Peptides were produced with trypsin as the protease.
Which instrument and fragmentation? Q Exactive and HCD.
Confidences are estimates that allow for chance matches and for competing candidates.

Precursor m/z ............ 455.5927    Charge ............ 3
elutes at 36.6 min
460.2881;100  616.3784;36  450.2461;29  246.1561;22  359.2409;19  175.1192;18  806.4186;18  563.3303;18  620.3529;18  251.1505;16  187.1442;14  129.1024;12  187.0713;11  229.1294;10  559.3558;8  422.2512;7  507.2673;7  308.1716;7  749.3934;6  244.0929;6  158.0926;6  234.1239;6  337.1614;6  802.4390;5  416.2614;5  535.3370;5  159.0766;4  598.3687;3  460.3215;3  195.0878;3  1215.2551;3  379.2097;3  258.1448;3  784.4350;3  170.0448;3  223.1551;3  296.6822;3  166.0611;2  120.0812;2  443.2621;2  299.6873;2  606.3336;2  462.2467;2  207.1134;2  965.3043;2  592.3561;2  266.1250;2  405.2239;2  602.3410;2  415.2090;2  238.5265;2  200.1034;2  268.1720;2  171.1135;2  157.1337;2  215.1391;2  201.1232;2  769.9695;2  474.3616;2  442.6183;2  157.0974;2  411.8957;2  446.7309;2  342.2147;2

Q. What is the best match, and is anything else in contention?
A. LHGAAIGEGVTLAR
Certainty: confident, 99%

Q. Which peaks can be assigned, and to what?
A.
* 129.1024 = int(GV-CO)
* 157.0974 = int(GV)
* 158.0926 = y1-NH3
* 159.0766 = int(GE-CO)
* 171.1135 = int(IG)
* 175.1192 = y1
* 187.0713 = int(GE)
* 187.1442 = int(TL-CO)
* 195.0878 = int(HG)
* 200.1034 = int(GAA)
* 201.1232 = int(VT)
* 215.1391 = int(TL)
* 223.1551 = a2
* 229.1294 = y2-NH3
* 244.0929 = int(GEG)
* 246.1561 = y2
* 251.1505 = b2
* 258.1448 = int(GVT)
* 266.1250 = int(HGA)
* 299.6873 = y6-H2O++
* 308.1716 = b3
* 337.1614 = int(HGAA)
* 342.2147 = y3-NH3
* 359.2409 = y3
* 379.2097 = b4
* 422.2512 = a5
* 443.2621 = y4-NH3
* 450.2461 = b5
* 460.2881 = y4
* 535.3370 = a6
* 559.3558 = y5
* 563.3303 = b6
* 592.3561 = a7
* 598.3687 = y6-H2O
* 602.3410 = b7-H2O
* 616.3784 = y6
* 620.3529 = b7
* 749.3934 = b8
* 784.4350 = y8-H2O
* 802.4390 = y8
* 806.4186 = b9

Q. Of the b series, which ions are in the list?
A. b2, b3, b4, b5, b6, b7, b8 and b9.

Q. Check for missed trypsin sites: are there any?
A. No missed cleavages.